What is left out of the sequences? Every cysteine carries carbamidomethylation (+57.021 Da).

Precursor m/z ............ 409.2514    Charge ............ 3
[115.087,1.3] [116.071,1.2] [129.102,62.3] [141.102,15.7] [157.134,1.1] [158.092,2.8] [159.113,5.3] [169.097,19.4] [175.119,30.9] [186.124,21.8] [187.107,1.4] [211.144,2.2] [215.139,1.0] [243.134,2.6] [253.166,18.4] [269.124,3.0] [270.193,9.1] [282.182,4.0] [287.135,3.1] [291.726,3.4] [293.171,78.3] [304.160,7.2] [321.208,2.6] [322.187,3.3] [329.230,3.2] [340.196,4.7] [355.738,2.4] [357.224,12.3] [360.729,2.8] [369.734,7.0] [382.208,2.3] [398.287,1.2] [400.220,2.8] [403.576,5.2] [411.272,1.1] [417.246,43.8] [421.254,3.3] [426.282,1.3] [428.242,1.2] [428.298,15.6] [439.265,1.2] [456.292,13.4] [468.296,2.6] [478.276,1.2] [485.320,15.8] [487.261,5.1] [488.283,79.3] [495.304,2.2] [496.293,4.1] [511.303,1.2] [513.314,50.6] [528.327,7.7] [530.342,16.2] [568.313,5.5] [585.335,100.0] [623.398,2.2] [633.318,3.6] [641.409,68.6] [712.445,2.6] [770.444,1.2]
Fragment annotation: 175.119 (y1 +R), 304.160 (y2 +E), 417.246 (y3 +L), 488.283 (y4 +A), 585.335 (y5 +P), 293.171 (y5++), 270.193 (b2 +IR), 357.224 (b3 +S), 456.292 (b4 +V), 513.314 (b5 +G), 641.409 (b6 +K), 321.208 (b6++), 369.734 (b7++ +P), 158.092 (y1-NH3), 287.135 (y2-NH3), 400.220 (y3-NH3), 568.313 (y5-NH3), 253.166 (b2-NH3), 340.196 (b3-NH3), 439.265 (b4-NH3), 495.304 (b5-H2O), 623.398 (b6-H2O), 360.729 (b7-H2O++), 329.230 (a3), 428.298 (a4), 485.320 (a5), 403.576 (precursor-NH3+++), 141.102 (int PA-CO), 159.113 (int SV-CO), 169.097 (int PA), 186.124 (int GK), 187.107 (int SV), 215.139 (int LE-CO), 243.134 (int LE), 282.182 (int PAL)
Sequences that fit:
  IRSVGKPALER, confident, 99%
Modifications: none
Molecular formula: C53H96N18O15
Calculated monoisotopic mass: 1224.7303 Da
Intensity explained: 83%
Protein: Dipeptidyl peptidase 3 (DPP3, Q9NY33)
Residues: 610-620
Taxon: Homo sapiens

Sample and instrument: Origin (species): Homo sapiens. Enzymatic digestion was performed using trypsin. Tandem mass spectra were obtained by HCD.